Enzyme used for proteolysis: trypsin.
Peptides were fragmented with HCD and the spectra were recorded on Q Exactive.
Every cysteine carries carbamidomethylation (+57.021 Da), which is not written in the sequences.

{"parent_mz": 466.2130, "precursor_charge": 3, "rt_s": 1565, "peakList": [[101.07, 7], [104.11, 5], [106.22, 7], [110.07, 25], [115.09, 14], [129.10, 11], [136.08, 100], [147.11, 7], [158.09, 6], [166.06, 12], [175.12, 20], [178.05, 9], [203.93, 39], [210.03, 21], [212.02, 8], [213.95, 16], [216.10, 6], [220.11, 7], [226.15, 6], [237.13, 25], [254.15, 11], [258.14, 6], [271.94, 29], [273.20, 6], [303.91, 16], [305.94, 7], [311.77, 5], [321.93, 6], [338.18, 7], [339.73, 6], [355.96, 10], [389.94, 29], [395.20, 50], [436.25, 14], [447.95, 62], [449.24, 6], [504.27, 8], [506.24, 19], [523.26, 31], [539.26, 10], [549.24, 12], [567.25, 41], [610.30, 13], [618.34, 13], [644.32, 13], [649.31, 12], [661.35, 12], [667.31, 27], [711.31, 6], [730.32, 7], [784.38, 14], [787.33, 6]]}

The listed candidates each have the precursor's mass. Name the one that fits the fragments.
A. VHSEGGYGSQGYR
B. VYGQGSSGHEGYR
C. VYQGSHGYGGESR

Answer A: VHSEGGYGSQGYR. Matched fragment ions of the b and y series: 10 for A, 3 for B and 1 for C.

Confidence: 99%
Peak assignments: 101.07 (immonium Q), 110.07 (immonium H), 136.08 (immonium Y), 158.09 (y1-NH3), 175.12 (y1), 216.10 (internal SQ), 237.13 (b2), 338.18 (y2), 395.20 (y3), 506.24 (y4-NH3), 523.26 (y4), 539.26 (a6), 549.24 (b6-H2O), 567.25 (b6), 610.30 (y5), 649.31 (y6-H2O), 667.31 (y6), 730.32 (b7), 787.33 (b8)